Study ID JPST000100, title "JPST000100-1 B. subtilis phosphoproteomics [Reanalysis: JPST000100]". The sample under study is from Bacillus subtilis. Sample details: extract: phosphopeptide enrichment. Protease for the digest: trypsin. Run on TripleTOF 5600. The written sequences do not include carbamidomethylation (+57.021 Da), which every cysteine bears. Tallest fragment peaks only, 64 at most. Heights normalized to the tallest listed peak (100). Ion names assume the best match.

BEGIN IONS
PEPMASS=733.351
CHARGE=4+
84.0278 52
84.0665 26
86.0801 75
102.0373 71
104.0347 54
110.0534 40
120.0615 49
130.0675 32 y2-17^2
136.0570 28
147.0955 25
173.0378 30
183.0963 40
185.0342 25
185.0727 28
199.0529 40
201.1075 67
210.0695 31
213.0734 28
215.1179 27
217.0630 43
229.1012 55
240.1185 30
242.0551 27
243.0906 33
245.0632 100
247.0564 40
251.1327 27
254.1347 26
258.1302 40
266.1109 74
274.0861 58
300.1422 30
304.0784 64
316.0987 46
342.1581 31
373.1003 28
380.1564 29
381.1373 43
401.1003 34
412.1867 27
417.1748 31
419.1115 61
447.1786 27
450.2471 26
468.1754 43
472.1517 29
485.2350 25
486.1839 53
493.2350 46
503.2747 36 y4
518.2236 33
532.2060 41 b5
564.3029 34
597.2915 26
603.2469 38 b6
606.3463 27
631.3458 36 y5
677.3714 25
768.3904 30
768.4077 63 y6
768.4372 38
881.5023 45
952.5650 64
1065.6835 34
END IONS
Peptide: N[Deamidated]GMDLADEVGDETTGDMLLAIHQNIEK, low